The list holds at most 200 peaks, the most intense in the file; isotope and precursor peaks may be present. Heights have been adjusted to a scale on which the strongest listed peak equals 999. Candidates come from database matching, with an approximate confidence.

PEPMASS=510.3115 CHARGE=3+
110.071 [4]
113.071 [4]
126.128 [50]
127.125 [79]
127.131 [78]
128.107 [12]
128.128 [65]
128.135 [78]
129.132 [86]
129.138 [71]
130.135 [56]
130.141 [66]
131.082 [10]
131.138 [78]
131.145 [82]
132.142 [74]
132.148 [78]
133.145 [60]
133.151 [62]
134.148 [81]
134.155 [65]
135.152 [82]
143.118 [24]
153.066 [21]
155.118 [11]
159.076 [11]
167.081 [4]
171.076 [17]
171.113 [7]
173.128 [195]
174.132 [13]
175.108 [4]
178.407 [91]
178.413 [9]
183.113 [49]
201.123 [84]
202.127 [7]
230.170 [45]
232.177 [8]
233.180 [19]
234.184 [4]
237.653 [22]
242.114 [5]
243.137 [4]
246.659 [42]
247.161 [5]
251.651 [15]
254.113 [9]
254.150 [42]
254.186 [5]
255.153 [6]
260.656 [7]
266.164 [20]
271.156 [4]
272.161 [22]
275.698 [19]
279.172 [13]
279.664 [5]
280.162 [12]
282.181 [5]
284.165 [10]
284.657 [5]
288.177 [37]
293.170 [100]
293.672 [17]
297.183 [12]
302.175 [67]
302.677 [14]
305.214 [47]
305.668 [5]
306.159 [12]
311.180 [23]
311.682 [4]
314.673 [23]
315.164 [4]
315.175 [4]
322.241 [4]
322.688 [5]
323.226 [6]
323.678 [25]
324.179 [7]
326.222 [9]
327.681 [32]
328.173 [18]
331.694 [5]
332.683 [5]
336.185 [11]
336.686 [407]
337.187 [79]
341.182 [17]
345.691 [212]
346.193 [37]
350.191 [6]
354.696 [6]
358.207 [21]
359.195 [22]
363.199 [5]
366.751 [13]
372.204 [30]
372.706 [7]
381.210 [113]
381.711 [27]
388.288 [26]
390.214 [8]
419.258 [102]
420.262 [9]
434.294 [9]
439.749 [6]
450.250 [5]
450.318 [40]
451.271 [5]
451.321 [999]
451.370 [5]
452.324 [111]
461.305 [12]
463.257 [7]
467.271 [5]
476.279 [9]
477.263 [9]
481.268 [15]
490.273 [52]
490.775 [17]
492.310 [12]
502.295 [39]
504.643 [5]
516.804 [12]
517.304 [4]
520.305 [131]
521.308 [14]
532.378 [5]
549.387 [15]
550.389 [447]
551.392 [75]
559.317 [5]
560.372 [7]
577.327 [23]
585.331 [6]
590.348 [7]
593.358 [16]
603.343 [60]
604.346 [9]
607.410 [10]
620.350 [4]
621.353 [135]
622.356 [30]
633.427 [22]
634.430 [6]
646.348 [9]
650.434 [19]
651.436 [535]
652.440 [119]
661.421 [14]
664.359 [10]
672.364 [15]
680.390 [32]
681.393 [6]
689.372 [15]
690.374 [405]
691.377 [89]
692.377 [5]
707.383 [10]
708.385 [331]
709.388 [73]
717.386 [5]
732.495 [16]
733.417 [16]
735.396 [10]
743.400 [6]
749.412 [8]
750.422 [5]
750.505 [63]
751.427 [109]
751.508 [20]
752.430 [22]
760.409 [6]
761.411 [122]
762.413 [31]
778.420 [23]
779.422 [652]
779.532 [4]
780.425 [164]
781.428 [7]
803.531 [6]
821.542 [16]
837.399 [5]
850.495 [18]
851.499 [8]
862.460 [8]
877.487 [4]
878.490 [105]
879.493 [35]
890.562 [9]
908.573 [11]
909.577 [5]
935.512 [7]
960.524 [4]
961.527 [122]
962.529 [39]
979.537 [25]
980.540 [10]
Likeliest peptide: (+304.21)-NTTSAVTVK(+304.21)
P(correct): 99%
Modified residues: a TMTpro tag on the N-terminus and a TMTpro tag on K9
Elemental formula: C54[13C]14H119N13[15N]4O21
Calculated mass: 1527.9118 Da
Bonds covered: 8 of 8
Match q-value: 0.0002
Source protein: Large ribosomal subunit protein eL43 (RPL37A, P61513)
Residues: 72-80
Organism: Homo sapiens
Measured neutral mass: 1527.913 Da
Residues the ladder does not order: none
What each peak is: y1 = 451.32, b5 = 779.42, y3 = 651.44, y2 = 550.39, b4-H2O = 690.37, b4 = 708.39, int. VT-CO = 173.13, b5 isotope = 780.43, b3 = 621.35, b2 = 520.31, b7-H2O = 961.53, b5-H2O = 761.41, y3 isotope = 652.44, y1 isotope = 452.32, a5 = 751.43, b6 = 878.49, b1 = 419.26, b4-H2O isotope = 691.38, reporter ion = 129.13, int. VT = 201.12, reporter ion = 135.15, reporter ion = 131.15, reporter ion = 134.15, reporter ion = 127.13, reporter ion = 128.14, reporter ion = 127.13, reporter ion = 131.14, reporter ion = 132.15, y2 isotope = 551.39, reporter ion = 132.14, b4 isotope = 709.39, reporter ion = 129.14, reporter ion = 130.14, reporter ion = 134.16, reporter ion = 128.13, y4 = 750.51, reporter ion = 133.15, b3-H2O = 603.34, reporter ion = 133.15, reporter ion = 130.14, reporter ion = 126.13, int. VT-H2O = 183.11, tag ion = 305.21, int. AVT-H2O = 254.15, b2-H2O = 502.30, b7-H2O isotope = 962.53, b6 isotope = 879.49, a4 = 680.39, b5-H2O isotope = 762.41, b3 isotope = 622.36, b7 = 979.54, int. AV-CO = 143.12, a5 isotope = 752.43, int. AVT = 272.16, y3-H2O = 633.43, int. TSAV = 359.20, y4 isotope = 751.51, y2++ = 275.70, a6 = 850.50, y4-H2O = 732.50, y5 = 821.54, a3 = 593.36, b2 isotope = 521.31, int. VT-CO isotope = 174.13, y4-H2O++ = 366.75, a2 = 492.31, int. SA = 159.08, y6 = 908.57, int. SA-CO = 131.08, b7 isotope = 980.54, b1 isotope = 420.26, b3-H2O isotope = 604.35, y3++ = 326.22, y6-H2O = 890.56, y1-NH3 = 434.29, a6 isotope = 851.50, b5 2nd isotope = 781.43, int. AV = 171.11, int. VT isotope = 202.13, y5-H2O = 803.53, y3-H2O isotope = 634.43, int. AVT-H2O isotope = 255.15, a4 isotope = 681.39, y2-H2O = 532.38, y6 isotope = 909.58, b4-H2O 2nd isotope = 692.38

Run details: The sample was prepared from Homo sapiens. The sample: strain: HCT116; material: cell lysate; extract: soluble fraction after 48-58 °C heat gradient; multiplexed treatments: water control, O-acetyl-ADP-ribose, ADP-ribose, nicotinamide, NAD, AMP (1 mM each). The protease used was trypsin. Precursors were fragmented using HCD; instrument: Orbitrap Fusion Lumos.